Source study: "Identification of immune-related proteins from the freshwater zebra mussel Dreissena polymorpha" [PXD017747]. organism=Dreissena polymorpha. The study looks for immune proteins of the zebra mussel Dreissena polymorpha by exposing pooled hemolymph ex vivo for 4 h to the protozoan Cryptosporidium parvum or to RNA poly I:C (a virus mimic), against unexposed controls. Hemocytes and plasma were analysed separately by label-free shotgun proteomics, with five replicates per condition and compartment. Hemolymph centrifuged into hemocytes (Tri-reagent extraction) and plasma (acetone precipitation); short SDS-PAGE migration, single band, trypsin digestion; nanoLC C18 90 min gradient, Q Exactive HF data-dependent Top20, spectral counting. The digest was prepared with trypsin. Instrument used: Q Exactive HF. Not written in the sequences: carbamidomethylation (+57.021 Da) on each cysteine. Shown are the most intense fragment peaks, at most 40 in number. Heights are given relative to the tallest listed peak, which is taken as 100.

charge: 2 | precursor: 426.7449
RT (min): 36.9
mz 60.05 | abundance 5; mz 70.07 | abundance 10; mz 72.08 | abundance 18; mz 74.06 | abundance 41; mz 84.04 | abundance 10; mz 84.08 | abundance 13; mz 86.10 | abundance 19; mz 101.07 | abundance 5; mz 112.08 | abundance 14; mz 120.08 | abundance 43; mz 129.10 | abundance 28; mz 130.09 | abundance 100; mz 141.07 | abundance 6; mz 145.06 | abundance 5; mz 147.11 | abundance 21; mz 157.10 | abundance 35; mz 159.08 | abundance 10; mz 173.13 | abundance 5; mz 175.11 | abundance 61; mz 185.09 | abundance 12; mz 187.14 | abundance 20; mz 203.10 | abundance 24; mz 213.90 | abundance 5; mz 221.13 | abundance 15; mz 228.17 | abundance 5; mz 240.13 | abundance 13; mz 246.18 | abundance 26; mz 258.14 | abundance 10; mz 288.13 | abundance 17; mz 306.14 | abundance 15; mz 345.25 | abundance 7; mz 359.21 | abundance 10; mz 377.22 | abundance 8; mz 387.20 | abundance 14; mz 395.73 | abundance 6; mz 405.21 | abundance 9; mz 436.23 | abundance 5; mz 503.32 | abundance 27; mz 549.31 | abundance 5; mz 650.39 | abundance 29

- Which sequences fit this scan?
  TTFGTVVK
Conf.: confident, 99%
Not ruled out: none found

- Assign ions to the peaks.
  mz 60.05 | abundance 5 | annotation none; mz 70.07 | abundance 10 | annotation none; mz 72.08 | abundance 18 | annotation imm(V); mz 74.06 | abundance 41 | annotation a1; mz 84.04 | abundance 10 | annotation none; mz 84.08 | abundance 13 | annotation imm(K-NH3); mz 86.10 | abundance 19 | annotation none; mz 101.07 | abundance 5 | annotation none; mz 112.08 | abundance 14 | annotation none; mz 120.08 | abundance 43 | annotation imm(F); mz 129.10 | abundance 28 | annotation y1-H2O; mz 130.09 | abundance 100 | annotation y1-NH3; mz 141.07 | abundance 6 | annotation GT-H2O internal; mz 145.06 | abundance 5 | annotation none; mz 147.11 | abundance 21 | annotation y1; mz 157.10 | abundance 35 | annotation none; mz 159.08 | abundance 10 | annotation GT internal; mz 173.13 | abundance 5 | annotation none; mz 175.11 | abundance 61 | annotation a2; mz 185.09 | abundance 12 | annotation b2-H2O; mz 187.14 | abundance 20 | annotation none; mz 203.10 | abundance 24 | annotation b2; mz 213.90 | abundance 5 | annotation none; mz 221.13 | abundance 15 | annotation none; mz 228.17 | abundance 5 | annotation y2-H2O; mz 240.13 | abundance 13 | annotation GTV-H2O internal; mz 246.18 | abundance 26 | annotation y2; mz 258.14 | abundance 10 | annotation GTV internal; mz 288.13 | abundance 17 | annotation TFG-H2O internal; mz 306.14 | abundance 15 | annotation TFG internal; mz 345.25 | abundance 7 | annotation y3; mz 359.21 | abundance 10 | annotation none; mz 377.22 | abundance 8 | annotation none; mz 387.20 | abundance 14 | annotation none; mz 395.73 | abundance 6 | annotation none; mz 405.21 | abundance 9 | annotation FGTV internal; mz 436.23 | abundance 5 | annotation none; mz 503.32 | abundance 27 | annotation y5; mz 549.31 | abundance 5 | annotation none; mz 650.39 | abundance 29 | annotation y6

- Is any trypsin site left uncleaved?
  Missed sites: 0.